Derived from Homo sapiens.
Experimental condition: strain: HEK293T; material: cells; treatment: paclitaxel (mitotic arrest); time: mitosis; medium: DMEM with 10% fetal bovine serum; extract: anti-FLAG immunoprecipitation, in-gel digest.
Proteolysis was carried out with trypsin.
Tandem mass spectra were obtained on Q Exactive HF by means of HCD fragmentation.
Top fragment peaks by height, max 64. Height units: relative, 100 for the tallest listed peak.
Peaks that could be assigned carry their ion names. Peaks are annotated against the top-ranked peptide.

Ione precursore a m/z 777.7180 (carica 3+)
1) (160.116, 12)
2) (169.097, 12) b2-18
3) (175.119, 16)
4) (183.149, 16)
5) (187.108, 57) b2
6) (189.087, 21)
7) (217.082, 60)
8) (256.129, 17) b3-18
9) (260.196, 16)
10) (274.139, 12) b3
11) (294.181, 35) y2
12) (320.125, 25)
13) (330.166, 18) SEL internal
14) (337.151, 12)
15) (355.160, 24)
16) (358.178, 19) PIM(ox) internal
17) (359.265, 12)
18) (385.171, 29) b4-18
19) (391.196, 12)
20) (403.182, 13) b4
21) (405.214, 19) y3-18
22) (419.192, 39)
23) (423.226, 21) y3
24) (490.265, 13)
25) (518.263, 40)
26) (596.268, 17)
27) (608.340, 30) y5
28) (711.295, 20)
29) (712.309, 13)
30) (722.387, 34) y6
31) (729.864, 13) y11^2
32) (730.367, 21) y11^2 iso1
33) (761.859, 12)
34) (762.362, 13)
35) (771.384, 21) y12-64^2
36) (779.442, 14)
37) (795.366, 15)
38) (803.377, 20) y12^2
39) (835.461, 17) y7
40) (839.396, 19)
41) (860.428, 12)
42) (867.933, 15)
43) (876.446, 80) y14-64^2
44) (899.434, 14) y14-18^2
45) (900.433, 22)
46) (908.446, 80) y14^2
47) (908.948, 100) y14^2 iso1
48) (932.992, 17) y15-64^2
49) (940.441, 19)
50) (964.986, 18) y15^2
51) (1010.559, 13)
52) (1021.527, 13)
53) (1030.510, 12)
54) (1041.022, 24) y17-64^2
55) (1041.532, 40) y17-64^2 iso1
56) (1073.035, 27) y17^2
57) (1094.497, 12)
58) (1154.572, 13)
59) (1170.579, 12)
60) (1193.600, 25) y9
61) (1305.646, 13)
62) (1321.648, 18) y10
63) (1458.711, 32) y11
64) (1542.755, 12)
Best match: SVSELPIM(ox)HQD(cam)WLNGKEFK (favoured)
Precursor neutral mass: 2330.132 Da